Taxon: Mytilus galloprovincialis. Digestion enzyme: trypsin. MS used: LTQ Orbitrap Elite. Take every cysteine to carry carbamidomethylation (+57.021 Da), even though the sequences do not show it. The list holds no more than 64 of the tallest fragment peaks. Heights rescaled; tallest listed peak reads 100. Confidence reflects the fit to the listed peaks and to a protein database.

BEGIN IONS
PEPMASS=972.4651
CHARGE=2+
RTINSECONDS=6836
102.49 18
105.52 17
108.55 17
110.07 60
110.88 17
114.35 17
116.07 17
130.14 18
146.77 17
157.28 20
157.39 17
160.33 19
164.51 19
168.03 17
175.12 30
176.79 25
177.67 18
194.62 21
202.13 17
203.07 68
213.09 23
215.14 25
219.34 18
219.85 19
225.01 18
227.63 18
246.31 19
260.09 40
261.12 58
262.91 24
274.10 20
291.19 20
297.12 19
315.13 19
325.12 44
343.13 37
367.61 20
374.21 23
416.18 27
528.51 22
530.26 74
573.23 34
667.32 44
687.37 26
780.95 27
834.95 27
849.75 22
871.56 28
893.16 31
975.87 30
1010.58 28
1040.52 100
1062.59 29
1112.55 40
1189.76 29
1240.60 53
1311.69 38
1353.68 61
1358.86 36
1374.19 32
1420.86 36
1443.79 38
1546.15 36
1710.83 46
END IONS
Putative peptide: SDGTMVLEAPYLHPEER [99%]
Molecular formula: C84H130N22O29S | Theoretical neutral mass: 1942.9095 Da | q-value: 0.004 | Neutral mass: 1942.916 Da
Identified fragments: y8 1040.52, y4 530.26, b2 203.07, y11 1353.68, imm H 110.07, y10 1240.60, y5 667.32, b3 260.09, b4-H2O 343.13, b6-H2O 573.23, y1 175.12, y3-NH3 416.18, int PYL 374.21, int DGT 274.10